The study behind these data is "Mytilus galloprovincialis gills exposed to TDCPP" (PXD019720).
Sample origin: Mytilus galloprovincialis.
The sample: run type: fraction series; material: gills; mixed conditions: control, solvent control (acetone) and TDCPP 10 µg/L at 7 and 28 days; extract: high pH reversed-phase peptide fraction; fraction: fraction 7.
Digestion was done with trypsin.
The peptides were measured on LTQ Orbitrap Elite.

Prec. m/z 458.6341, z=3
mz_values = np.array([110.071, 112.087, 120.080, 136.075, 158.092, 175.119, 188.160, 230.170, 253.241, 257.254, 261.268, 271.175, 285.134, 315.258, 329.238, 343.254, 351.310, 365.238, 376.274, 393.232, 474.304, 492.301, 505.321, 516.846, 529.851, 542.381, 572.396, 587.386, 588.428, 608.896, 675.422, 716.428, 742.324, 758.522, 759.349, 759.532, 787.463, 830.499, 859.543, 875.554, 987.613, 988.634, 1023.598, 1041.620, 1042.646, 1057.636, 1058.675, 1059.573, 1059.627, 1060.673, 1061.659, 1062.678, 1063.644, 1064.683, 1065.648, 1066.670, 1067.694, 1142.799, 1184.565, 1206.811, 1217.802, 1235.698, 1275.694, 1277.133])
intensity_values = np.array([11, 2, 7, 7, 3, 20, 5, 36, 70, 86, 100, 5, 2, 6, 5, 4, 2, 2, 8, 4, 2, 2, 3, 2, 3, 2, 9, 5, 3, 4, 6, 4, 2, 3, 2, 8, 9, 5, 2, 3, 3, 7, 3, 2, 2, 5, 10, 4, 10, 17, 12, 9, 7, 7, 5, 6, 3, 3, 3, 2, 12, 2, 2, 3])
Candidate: [TMT6plex]-K[TMT6plex]AELSVLR, probability 0.90
PTMs: a TMT 6/10/11-plex tag on the N-terminus and a TMT 6/10/11-plex tag on K1; Chemical formula: C56[13C]8H114N14[15N]2O16; Error: -0.2 ppm; Intensity explained: 15%; Bond coverage: 6 of 7; Organism: Mytilus galloprovincialis; Precursor neutral mass: 1372.880 Da
Annotation:
- 230.170: intact tag
- 175.119: y1
- 787.463: y7
- 587.386: y5
- 271.175: y2-NH3
- 716.428: y6
- 987.613: b5
- 158.092: y1-NH3
- 474.304: y4
- 112.087: imm R-NH3